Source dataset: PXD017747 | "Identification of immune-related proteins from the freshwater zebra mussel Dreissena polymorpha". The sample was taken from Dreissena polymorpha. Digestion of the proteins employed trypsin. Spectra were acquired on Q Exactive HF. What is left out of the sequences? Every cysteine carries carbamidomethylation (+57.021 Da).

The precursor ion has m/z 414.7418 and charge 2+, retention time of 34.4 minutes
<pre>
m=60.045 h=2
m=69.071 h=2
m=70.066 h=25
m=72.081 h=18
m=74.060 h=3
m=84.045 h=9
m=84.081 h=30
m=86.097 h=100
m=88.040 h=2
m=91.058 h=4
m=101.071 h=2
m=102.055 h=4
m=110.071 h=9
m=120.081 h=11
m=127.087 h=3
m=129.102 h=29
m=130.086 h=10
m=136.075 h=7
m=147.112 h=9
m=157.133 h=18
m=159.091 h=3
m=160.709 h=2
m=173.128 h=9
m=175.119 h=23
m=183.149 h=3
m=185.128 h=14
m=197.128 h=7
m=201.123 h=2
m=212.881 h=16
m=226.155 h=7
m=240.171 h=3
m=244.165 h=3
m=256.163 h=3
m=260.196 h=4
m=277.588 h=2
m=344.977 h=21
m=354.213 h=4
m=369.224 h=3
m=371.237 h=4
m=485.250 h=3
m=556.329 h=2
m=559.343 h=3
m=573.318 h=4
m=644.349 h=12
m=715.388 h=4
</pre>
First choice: IAAAMPVR (fairly high)
Mods: none; Formula: C36H65N11O9S; Precursor mass error: +0.4 ppm; Explained intensity: 52%; Cleavages seen: 5 of 7; Protein match: SKI-interacting protein SKIP SNW domain-containing protein (DPMN_096645, A0A9D4L9K2); Organism: Dreissena polymorpha; Neutral mass: 827.469 Da; Order taken from the database: A4-M5, P6-V7
Peak annotations: 70.07 -> immonium P | 72.08 -> immonium V | 86.10 -> immonium L/I | 157.13 -> a2 | 175.12 -> y1 | 185.13 -> b2 | 197.13 -> internal-PV | 256.16 -> b3 | 354.21 -> y3-NH3 | 371.24 -> y3 | 485.25 -> y4-NH3 | 573.32 -> y5 | 644.35 -> y6 | 715.39 -> y7